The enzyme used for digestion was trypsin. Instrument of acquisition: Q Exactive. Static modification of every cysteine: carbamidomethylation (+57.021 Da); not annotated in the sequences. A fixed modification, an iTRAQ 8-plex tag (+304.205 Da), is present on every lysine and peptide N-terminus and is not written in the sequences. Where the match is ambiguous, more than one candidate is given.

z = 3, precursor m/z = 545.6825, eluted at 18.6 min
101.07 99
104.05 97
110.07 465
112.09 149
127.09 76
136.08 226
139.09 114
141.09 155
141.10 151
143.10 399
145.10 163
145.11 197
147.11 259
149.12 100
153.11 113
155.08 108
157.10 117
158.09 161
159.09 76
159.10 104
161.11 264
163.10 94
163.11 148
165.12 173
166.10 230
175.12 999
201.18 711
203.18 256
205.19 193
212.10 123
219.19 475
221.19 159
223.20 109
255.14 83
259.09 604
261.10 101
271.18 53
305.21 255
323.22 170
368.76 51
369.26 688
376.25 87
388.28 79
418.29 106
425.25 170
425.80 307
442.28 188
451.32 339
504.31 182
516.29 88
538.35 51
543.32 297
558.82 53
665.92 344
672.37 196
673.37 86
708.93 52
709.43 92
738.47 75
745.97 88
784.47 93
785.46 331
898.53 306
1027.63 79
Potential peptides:
1) KIIETPGIR (0.99)
Molecular formula: C60[13C]14H131N19[15N]2O19; Precursor error: -5.1 ppm; Share of listed intensity explained: 33%; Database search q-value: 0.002; Order taken from the database: P6-I8
Identified fragments:
| m/z | ion |
|---|---|
| 175.12 | y1 |
| 442.28 | y4 |
| 543.32 | y5 |
| 672.37 | y6 |
| 785.46 | y7 |
| 898.53 | y8 |
| 369.26 | b1^2 |
| 425.80 | b2^2 |
| 158.09 | y1-17 |
| 271.18 | y2-17 |
| 425.25 | y4-17 |
| 538.35 | b4-17^2 |
| 665.92 | b7-17^2 |
| 112.09 | immonium R-17 |